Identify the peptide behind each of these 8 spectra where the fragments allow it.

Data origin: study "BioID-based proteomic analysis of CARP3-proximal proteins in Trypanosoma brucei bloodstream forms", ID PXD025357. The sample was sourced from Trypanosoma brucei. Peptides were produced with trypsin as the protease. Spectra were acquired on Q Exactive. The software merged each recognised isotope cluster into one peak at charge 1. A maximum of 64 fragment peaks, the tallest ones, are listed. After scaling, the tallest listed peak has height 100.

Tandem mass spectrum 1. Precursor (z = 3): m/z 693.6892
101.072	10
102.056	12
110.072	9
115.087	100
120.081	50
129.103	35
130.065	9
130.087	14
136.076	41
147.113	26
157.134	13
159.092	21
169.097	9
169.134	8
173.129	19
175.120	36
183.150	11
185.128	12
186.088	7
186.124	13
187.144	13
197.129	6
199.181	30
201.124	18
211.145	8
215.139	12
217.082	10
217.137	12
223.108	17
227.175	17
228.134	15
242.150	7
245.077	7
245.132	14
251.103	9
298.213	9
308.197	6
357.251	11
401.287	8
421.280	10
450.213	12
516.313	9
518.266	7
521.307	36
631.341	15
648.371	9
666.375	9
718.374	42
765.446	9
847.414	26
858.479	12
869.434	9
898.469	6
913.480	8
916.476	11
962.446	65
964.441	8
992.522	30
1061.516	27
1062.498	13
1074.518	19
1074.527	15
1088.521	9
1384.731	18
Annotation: [(175.12, "y1 +R"), (401.29, "y3 +IL"), (516.31, "y4 +D"), (631.34, "y5 +D"), (718.37, "y6 +S"), (847.41, "y7 +E"), (962.45, "y8 +D"), (1061.52, "y9 +V"), (913.48, "y17++"), (251.10, "b2 +YS"), (916.48, "b9"), (898.47, "b9-H2O"), (223.11, "a2"), (308.20, "int. PPL"), (421.28, "int. PPLL"), (102.06, "Imm-E"), (136.08, "Imm-Y")]
Likeliest peptide: YSPPLLSGTVVDESDDILR as its M+3 isotope
Est. probability: 0.99
Could also be: none
Explained intensity: 31% | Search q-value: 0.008 | Protein: MIF4G domain-containing protein (Tb08.29H22.940, Q57VY5) | Position in protein: 592-610 | Species: Trypanosoma brucei

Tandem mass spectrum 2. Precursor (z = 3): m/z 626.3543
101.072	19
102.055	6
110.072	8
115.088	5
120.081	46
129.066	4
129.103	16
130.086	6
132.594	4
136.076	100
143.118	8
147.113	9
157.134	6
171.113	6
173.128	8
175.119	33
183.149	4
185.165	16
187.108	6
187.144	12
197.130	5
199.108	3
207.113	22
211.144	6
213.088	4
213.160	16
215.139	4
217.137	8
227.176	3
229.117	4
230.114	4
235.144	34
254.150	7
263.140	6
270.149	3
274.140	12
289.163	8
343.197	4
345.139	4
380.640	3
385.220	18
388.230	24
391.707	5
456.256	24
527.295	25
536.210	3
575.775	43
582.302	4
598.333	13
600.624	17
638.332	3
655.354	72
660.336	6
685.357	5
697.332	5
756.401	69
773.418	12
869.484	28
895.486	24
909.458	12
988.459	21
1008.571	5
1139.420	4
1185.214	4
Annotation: nothing assigned
Likeliest peptide: unassigned

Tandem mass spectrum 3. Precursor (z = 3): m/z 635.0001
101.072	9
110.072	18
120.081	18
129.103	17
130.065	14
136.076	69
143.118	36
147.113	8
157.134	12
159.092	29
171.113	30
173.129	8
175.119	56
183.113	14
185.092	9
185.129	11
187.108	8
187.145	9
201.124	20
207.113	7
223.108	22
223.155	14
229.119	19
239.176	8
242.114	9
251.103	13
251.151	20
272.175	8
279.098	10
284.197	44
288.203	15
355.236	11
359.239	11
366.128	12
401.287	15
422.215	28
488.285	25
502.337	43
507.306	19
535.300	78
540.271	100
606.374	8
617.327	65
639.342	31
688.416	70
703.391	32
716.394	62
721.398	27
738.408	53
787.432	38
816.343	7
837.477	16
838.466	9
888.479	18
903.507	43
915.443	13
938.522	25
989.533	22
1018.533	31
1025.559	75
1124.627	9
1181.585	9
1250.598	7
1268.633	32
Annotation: [(175.12, "y1 +R"), (288.20, "y2 +I"), (401.29, "y3 +L"), (502.34, "y4 +T"), (688.42, "y5 +W"), (903.51, "y7 +SQ"), (1018.53, "y8 +D"), (1268.63, "y10 +SY"), (251.15, "b2 +HI"), (422.22, "b4 +GN"), (535.30, "b5 +L"), (721.40, "b7 +VS"), (703.39, "b7-H2O"), (223.16, "a2"), (507.31, "a5"), (366.13, "int. SYD"), (101.07, "Imm-Q"), (110.07, "Imm-H"), (136.08, "Imm-Y"), (159.09, "Imm-W")]
Likeliest peptide: HIGNLVSYDSQWTLIR as its M+1 isotope
Est. probability: 0.99
Could also be: none
Explained intensity: 41% | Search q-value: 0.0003 | Protein: Retrotransposon hot spot (RHS) protein, putative (3B10.5, Q584N8) | Position in protein: 514-529 | Species: Trypanosoma brucei

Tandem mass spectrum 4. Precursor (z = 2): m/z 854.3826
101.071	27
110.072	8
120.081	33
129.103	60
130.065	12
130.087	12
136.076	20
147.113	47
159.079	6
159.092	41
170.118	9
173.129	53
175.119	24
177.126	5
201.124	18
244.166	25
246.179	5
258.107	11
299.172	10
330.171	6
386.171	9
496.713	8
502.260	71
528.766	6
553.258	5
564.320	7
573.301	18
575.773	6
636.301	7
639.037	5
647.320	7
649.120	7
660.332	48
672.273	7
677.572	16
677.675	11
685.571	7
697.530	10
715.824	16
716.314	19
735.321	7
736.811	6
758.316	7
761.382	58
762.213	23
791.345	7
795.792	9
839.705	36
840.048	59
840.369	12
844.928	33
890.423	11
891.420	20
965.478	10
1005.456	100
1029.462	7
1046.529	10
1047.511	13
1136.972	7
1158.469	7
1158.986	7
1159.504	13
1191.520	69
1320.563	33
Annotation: [(175.12, "y1 +R"), (502.26, "y4 +PTE"), (573.30, "y5 +A"), (660.33, "y6 +S"), (761.38, "y7 +T"), (890.42, "y8 +E"), (1005.46, "y9 +D"), (1191.52, "y10 +W"), (1320.56, "y11 +E"), (715.82, "y12-H2O++"), (716.31, "y12-NH3++"), (101.07, "Imm-Q"), (159.09, "Imm-W"), (891.42, "y8 M+1")]
Likeliest peptide: WAQEWDETSAPTER as its M+2 isotope
Est. probability: 0.99
Could also be: none
Explained intensity: 43% | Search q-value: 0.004 | Protein: Protein LTV1 homolog (Tb03.28C22.280, Q57WD1) | Position in protein: 73-86 | Species: Trypanosoma brucei

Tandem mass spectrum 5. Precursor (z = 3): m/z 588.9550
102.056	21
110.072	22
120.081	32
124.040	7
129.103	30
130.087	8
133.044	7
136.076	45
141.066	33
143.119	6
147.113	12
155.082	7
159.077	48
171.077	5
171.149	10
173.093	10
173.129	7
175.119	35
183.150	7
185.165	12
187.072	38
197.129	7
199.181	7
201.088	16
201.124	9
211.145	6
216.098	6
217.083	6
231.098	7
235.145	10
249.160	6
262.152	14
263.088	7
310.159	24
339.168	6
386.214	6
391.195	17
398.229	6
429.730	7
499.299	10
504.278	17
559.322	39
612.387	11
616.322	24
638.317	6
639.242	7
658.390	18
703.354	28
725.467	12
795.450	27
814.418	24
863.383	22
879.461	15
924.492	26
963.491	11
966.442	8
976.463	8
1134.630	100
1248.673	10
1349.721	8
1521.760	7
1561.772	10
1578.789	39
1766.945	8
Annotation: [(175.12, "y1 +R"), (559.32, "y5"), (658.39, "y6 +V"), (795.45, "y7 +H"), (398.23, "y7++"), (924.49, "y8 +E"), (1134.63, "y10 +PL"), (1248.67, "y11 +N"), (1349.72, "y12 +T"), (1521.76, "y14 +GD"), (1578.79, "y15 +G"), (187.07, "b2 +GE"), (616.32, "y11-NH3++"), (1561.77, "y15-NH3"), (159.08, "a2"), (216.10, "a3"), (183.15, "int. PL-CO"), (211.15, "int. PL"), (217.08, "int. DT"), (102.06, "Imm-E"), (110.07, "Imm-H")]
Likeliest peptide: GEGGDTNPLEHVGVVER
Est. probability: 0.99
Could also be: none
Explained intensity: 47% | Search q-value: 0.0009 | Protein: Sodium stibogluconate resistance protein (Tb07.27E10.660, Q57ZF5) | Position in protein: 177-193 | Species: Trypanosoma brucei

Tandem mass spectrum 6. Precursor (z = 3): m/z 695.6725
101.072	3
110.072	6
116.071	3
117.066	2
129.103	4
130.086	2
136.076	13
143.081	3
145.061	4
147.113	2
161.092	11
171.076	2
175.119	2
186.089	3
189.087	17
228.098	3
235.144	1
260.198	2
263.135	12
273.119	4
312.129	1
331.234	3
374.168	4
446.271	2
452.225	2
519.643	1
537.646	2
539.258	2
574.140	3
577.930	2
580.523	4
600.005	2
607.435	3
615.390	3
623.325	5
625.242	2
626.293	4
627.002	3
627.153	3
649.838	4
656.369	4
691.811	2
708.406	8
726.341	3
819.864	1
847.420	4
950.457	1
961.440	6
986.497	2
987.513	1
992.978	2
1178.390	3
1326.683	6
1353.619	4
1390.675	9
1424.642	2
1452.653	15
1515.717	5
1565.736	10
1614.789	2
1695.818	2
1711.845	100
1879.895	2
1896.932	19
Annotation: [(147.11, "y1 +K"), (260.20, "y2 +L"), (331.23, "y3 +A"), (656.37, "y6 +TSH"), (1515.72, "y13"), (1614.79, "y14 +V"), (1711.85, "y15 +P"), (1896.93, "y17 +GQ"), (189.09, "b2 +TS"), (374.17, "b4 +GQ"), (129.10, "y1-H2O"), (130.09, "y1-NH3"), (847.42, "y15-H2O++"), (1879.90, "y17-NH3"), (171.08, "b2-H2O"), (228.10, "b3-H2O"), (961.44, "b18-NH3++"), (161.09, "a2"), (117.07, "int. SG-CO"), (145.06, "int. SG"), (186.09, "int. GQ"), (273.12, "int. SGQ"), (726.34, "int. PVERED"), (101.07, "Imm-Q"), (110.07, "Imm-H")]
Likeliest peptide: TSGQPVEREDGC[+71.0371]VTSHALK
Est. probability: 0.70
Could also be: none

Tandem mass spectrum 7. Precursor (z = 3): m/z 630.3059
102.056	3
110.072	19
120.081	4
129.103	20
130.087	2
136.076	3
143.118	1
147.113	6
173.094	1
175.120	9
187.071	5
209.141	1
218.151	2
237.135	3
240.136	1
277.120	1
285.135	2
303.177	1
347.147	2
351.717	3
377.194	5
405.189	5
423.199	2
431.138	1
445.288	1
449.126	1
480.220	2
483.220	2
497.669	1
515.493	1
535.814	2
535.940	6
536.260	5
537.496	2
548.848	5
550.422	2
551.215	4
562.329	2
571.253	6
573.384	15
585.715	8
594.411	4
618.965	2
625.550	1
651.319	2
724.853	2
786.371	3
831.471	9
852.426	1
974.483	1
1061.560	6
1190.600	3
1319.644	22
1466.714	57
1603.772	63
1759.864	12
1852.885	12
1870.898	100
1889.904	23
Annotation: [(175.12, "y1 +R"), (303.18, "y2 +Q"), (445.29, "y3 +K[+14.0157]"), (573.38, "y4 +K"), (351.72, "y5++ +E"), (831.47, "y6 +E"), (1061.56, "y8 +TE"), (1190.60, "y9 +E"), (1319.64, "y10 +E"), (1466.71, "y11 +F"), (1603.77, "y12 +H"), (1759.86, "y14 +GV"), (187.07, "b2 +EG"), (423.20, "b4 +VH"), (651.32, "y10-H2O++"), (724.85, "y11-H2O++"), (405.19, "b4-H2O"), (102.06, "a1"), (209.14, "int. VH-CO"), (237.14, "int. VH"), (277.12, "int. FE"), (285.14, "int. HF"), (110.07, "Imm-H"), (120.08, "Imm-F")]
Likeliest peptide: EGVHFEETEEEKK[+14.0157]QR
Est. probability: 0.85
Could also be: none
Explained intensity: 51% | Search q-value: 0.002 | Protein: Heat shock protein 83 (HSP83, P12861) | Position in protein: 522-536 | Species: Trypanosoma brucei

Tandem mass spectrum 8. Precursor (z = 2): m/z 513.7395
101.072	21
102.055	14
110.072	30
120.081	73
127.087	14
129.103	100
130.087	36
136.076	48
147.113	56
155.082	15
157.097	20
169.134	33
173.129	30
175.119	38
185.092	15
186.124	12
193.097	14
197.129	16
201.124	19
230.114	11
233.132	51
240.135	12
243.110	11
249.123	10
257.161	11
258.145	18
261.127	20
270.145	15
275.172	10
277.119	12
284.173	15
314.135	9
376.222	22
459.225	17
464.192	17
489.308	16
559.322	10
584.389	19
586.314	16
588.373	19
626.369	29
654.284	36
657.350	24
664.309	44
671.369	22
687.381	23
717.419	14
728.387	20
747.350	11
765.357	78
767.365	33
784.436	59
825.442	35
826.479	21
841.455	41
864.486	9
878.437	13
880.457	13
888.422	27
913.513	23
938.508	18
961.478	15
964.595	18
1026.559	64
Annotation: [(175.12, "y1 +R"), (464.19, "y3 +C[+57.0215]E"), (664.31, "y5 +SI"), (765.36, "y6 +T"), (878.44, "y7 +L"), (261.13, "b2 +M[+15.9949]L"), (747.35, "y6-H2O"), (197.13, "b2-CH4SO"), (233.13, "a2"), (102.06, "Imm-E")]
Likeliest peptide: M[+15.9949]LTSIC[+57.0215]ER as its M+1 isotope
Est. probability: 0.90
Could also be: none
Explained intensity: 19% | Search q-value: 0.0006